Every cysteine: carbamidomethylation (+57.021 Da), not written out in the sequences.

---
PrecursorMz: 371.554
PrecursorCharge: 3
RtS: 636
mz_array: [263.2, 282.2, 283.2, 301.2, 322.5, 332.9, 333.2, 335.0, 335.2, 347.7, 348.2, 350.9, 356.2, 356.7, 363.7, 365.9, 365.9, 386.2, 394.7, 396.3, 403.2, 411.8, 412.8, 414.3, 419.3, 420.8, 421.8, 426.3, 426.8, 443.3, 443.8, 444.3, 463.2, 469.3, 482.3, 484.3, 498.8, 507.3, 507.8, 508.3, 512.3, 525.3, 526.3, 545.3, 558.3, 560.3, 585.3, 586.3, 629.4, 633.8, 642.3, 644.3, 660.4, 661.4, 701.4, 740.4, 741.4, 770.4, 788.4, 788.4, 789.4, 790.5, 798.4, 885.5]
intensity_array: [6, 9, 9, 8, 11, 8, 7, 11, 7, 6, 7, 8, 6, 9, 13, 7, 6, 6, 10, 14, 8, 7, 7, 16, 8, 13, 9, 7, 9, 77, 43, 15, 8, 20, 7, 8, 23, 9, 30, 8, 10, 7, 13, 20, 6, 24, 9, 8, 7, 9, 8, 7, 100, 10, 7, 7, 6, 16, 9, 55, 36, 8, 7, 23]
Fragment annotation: 301.2: y3 +GPK, 414.3: y4 +L, 545.3: y5 +M, 660.4: y6 +D, 788.4: y7 +K, 394.7: y7^2, 885.5: y8 +P, 443.3: y8^2, 507.3: y9^2 +K, 283.2: y3-18, 396.3: y4-18, 642.3: y6-18, 770.4: y7-18, 426.3: b8-18^2, 661.4: y6+i, 789.4: y7+i
Top hit: VKPKDMLGPK
Match confidence: 99%
Could also be: none close
Mods: none | Elemental formula: C50H89N13O13S | Calculated monoisotopic mass: 1111.6424 Da | Bond coverage: 7 of 9 | Source protein: Fumarate hydratase, mitochondrial (FH, P07954) | Observed mass: 1111.640 Da | Stretches of unproven order: G8-K10

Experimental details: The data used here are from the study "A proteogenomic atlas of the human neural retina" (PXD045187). Source organism: Homo sapiens. Proteogenomic atlas of the healthy human neural retina, combining long-read RNA sequencing, whole-genome sequencing and shotgun proteomics to find novel transcript and protein isoforms. Neural retina from three donors without visual impairment was digested with several proteases to maximise coverage and searched against a custom database of predicted novel open reading frames. The sample: material: neural retina; clinical group: healthy (no visual impairment). Enzymatic digestion was performed using chymotrypsin. The instrument used was timsTOF Pro 2. Fragment masses are of low resolution, good to about 0.5 m/z.